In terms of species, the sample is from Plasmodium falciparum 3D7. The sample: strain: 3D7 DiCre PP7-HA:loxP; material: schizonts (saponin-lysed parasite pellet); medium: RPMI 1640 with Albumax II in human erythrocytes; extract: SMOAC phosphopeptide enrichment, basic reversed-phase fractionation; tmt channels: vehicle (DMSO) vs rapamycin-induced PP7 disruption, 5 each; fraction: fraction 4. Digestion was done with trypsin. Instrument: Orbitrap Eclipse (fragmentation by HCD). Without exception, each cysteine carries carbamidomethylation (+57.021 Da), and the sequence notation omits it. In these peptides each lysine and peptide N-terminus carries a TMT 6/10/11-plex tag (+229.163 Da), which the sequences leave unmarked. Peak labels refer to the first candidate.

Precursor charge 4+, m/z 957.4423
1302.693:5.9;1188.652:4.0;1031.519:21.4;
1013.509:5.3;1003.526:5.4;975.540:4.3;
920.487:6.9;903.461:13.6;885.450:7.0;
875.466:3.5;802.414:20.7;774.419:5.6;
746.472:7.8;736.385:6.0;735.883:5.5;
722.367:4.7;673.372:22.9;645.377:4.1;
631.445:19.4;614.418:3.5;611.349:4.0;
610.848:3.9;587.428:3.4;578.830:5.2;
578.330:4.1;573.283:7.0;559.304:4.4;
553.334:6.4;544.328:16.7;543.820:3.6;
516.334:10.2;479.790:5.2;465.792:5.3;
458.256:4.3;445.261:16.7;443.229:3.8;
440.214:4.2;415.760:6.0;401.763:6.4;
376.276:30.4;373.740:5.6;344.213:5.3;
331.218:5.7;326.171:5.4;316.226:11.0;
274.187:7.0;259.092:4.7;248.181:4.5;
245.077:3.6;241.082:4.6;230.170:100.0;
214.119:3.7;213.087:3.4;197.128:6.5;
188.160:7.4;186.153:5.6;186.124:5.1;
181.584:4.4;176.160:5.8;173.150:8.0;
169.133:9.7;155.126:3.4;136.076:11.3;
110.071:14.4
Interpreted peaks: 376.276 = y(1) +K, 553.334 = y(5)²⁺, 610.848 = y(6)²⁺ +D, 587.428 = b(1) +K, 415.760 = b(3)²⁺ +NE, 479.790 = b(4)²⁺ +Q, 543.820 = b(5)²⁺ +Q, 544.328 = y(5)-H2O²⁺, 578.330 = b(6)-H3PO4²⁺, 735.883 = b(9)-H3PO4²⁺, 136.076 = Imm-Y, 230.170 = intact tag, 578.830 = b(6)-H3PO4²⁺ M+1, 611.349 = y(6)²⁺ M+1, 736.385 = b(9)-H3PO4²⁺ M+1
Possible sequences:
1) KNEQQS(+79.97)AEDEEEYDEEDDNEEKK (90%)
Mass error: -0.0 ppm | Bonds covered: 7 of 22 | Source protein: Translation initiation factor SUI1, putative (PF3D7_0813600, Q8IAX2) | Species: Plasmodium falciparum | Measured neutral mass: 3825.740 Da | Stretches of unproven order: N2-E3, S6-D17, N19-K22
Probable second peptide in the scan: TNVEETQPVENVNNVNDDVRK [z=3] - 445.261 = b(2), 631.445 = y(3), 673.372 = b(4), 746.472 = y(4), 802.414 = b(5), 903.461 = b(6), 975.540 = y(6), 1031.519 = b(7), 1188.652 = y(8), 1302.693 = y(9)